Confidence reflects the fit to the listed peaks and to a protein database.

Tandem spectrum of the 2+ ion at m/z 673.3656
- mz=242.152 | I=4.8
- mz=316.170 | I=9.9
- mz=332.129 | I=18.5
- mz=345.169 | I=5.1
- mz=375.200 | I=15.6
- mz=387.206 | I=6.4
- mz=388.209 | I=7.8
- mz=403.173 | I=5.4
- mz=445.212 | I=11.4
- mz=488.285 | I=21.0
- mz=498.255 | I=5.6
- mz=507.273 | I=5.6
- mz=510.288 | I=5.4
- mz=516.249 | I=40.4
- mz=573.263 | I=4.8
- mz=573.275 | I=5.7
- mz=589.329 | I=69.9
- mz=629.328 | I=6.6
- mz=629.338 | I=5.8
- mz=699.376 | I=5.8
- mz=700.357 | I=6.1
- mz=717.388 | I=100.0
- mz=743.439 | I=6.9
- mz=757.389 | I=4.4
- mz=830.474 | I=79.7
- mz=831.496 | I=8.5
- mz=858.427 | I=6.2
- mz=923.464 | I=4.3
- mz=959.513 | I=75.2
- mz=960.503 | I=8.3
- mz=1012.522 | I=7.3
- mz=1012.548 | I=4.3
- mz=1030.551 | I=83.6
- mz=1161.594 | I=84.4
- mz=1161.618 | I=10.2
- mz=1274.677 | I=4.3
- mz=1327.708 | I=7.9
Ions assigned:
375.200 → y3 +EAR
488.285 → y4 +L
589.329 → y5 +T
717.388 → y6 +Q
830.474 → y7 +I
959.513 → y8 +E
1030.551 → y9 +A
1161.594 → y10 +M
1274.677 → y11 +I
316.170 → b3 +AIM
387.206 → b4 +A
516.249 → b5 +E
629.328 → b6 +I
757.389 → b7 +Q
858.427 → b8 +T
699.376 → y6-H2O
700.357 → y6-NH3
1012.548 → y9-H2O
507.273 → y9-NH3^2
242.152 → internal IQ
332.129 → internal MAE
445.212 → internal IMAE
Putative peptide: AIMAEIQTLEAR (99%)
Theoretical neutral mass: 1344.7071 Da | Error: +7.1 ppm | Intensity explained: 87% | Bonds covered: 9 of 11 | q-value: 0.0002 | Precursor neutral mass: 1344.717 Da

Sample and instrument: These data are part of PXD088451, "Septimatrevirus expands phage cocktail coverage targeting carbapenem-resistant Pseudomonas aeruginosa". The proteins underwent trypsin digestion. The spectra were recorded on timsTOF HT.